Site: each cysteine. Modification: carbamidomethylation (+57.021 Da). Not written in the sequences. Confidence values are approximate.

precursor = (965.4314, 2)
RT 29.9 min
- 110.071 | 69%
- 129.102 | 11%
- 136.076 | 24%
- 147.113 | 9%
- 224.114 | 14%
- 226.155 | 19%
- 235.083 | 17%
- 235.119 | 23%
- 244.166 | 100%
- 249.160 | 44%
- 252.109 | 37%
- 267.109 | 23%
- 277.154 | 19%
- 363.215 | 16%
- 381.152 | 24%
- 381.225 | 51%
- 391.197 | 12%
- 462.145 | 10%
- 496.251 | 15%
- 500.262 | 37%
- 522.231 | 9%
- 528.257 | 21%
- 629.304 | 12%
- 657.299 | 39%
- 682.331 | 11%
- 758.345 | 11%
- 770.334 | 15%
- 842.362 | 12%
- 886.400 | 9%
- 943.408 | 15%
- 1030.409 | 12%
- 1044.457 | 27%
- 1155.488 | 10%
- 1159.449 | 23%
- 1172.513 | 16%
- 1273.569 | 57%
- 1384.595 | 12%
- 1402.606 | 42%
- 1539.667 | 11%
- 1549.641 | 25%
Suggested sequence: YINHQ[Deamidated]TQTTCWDHPK
Match confidence: very high, 99%
Chemical formula: C84H120N24O27S
Explained intensity: 94%
Protein's organism: Homo sapiens
Neutral mass: 1928.848 Da
Order not shown by the fragments: Y1-I2
Ions assigned: 110.071 immonium H, 129.102 y(1)-H2O, 136.076 immonium Y, 147.113 y(1), 224.114 int(NH-CO), 226.155 y(2)-H2O, 235.119 int(HP), 244.166 y(2), 249.160 a(2), 252.109 int(NH), 267.109 int(HQ[Deamidated]), 277.154 b(2), 363.215 y(3)-H2O, 381.152 int(NHQ[Deamidated]), 381.225 y(3), 391.197 b(3), 462.145 int(CWD), 496.251 y(4), 500.262 a(4), 528.257 b(4), 629.304 a(5), 657.299 b(5), 682.331 y(5), 758.345 b(6), 770.334 y(12)++, 842.362 y(6), 886.400 b(7), 943.408 y(7), 1044.457 y(8), 1155.488 y(9)-NH3, 1172.513 y(9), 1273.569 y(10), 1384.595 y(11)-H2O, 1402.606 y(11), 1539.667 y(12), 1549.641 b(12)

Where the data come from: Organism(s): Homo sapiens. The sample: clinical group: histologically normal; time: adult; material: urinary bladder; extract: basic reversed-phase peptide fractionation; method: basic reversed-phase fractionation, LTQ Orbitrap Elite; fraction: 04. Ions fragmented via HCD.